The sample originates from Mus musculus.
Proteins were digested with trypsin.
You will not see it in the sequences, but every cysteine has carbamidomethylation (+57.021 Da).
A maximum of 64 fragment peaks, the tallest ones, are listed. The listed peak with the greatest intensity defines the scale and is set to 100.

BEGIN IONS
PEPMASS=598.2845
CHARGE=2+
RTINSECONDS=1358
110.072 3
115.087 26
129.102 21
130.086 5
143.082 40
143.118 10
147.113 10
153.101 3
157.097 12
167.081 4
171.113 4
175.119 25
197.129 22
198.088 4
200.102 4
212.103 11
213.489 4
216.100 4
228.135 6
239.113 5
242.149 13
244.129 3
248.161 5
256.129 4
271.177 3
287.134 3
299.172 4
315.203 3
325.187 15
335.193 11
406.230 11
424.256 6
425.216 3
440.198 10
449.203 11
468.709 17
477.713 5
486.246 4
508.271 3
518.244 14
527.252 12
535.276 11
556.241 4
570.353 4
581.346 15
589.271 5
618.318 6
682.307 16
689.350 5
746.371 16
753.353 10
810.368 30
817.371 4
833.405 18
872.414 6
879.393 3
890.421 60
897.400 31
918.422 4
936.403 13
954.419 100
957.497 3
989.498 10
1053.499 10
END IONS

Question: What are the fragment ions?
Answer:
115.087  a2+
129.102  y1-H2O+
130.086  y1-NH3+
143.082  b2+
143.118  int(AV-CO)
147.113  y1+
157.097  int(VG)
171.113  int(AV)
198.088  int(SGA-H2O)
216.100  int(SGA)
228.135  int(AVG)
242.149  b3+
244.129  int(VGS)
248.161  y2+
271.177  a4+
299.172  b4+
335.193  y3+
406.230  y4+
425.216  b6-H2O+
440.198  y9-H2O++
449.203  y9++
468.709  y10-H2O++
477.713  y10++
518.244  y5-NH3+
527.252  y11++
535.276  y5+
682.307  y6+
689.350  y7-CH4SO+
746.371  y8-CH4SO+
753.353  y7+
810.368  y8+
833.405  y9-CH4SO+
879.393  y9-H2O+
890.421  y10-CH4SO+
897.400  y9+
936.403  y10-H2O+
954.419  y10+
989.498  y11-CH4SO+
1053.499  y11+

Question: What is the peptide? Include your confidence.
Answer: AAVGSGAM(+15.99)EASTK
How sure: very high, 99%

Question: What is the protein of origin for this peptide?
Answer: TLC domain-containing protein 4 (Tlcd4, Q8CGF5), residues 7 to 19.